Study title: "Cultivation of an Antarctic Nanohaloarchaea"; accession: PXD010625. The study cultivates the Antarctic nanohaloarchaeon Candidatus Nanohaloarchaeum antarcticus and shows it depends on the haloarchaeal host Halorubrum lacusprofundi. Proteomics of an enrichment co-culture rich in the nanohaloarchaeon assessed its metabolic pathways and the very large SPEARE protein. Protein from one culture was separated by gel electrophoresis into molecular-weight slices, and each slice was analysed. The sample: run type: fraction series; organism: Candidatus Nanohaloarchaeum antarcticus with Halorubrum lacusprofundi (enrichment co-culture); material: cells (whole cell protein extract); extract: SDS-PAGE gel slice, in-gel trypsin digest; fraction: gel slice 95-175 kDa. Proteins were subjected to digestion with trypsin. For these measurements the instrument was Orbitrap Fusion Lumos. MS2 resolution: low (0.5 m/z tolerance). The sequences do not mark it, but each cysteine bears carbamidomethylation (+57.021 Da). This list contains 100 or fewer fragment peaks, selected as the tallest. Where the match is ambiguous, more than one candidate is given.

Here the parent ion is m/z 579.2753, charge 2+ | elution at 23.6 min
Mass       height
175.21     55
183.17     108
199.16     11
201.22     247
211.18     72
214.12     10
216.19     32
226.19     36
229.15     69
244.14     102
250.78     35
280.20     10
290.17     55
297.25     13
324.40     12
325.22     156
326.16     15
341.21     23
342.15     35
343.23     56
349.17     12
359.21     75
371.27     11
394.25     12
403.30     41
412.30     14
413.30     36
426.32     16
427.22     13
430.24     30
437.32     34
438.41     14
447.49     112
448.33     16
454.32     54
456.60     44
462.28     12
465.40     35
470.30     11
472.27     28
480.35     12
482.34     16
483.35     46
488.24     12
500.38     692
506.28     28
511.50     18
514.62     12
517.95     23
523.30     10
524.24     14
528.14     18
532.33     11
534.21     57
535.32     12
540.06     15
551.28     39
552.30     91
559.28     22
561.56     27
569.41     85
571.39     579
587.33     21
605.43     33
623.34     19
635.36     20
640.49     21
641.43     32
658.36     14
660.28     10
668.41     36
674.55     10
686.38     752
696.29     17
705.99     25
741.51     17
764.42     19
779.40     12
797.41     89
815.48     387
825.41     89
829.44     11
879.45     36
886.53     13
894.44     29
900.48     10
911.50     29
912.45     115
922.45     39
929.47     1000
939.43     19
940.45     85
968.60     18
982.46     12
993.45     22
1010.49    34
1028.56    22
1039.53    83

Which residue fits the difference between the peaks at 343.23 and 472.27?
Difference 129.04, in line with glutamate (E) (residue mass 129.04).

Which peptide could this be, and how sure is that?
EVNEDAPIDR, probability 0.99

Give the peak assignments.
  175.21 y1
  201.22 a2
  211.18 b2-H2O
  229.15 b2
  290.17 y2
  325.22 b3-H2O
  343.23 b3
  403.30 y3
  454.32 b4-H2O
  465.40 y8++
  472.27 b4
  483.35 y4-NH3
  500.38 y4
  559.28 a5
  569.41 b5-H2O
  571.39 y5
  587.33 b5
  668.41 y6-H2O
  686.38 y6
  797.41 y7-H2O
  815.48 y7
  911.50 y8-H2O
  912.45 y8-NH3
  929.47 y8
  1010.49 y9-H2O
  1028.56 y9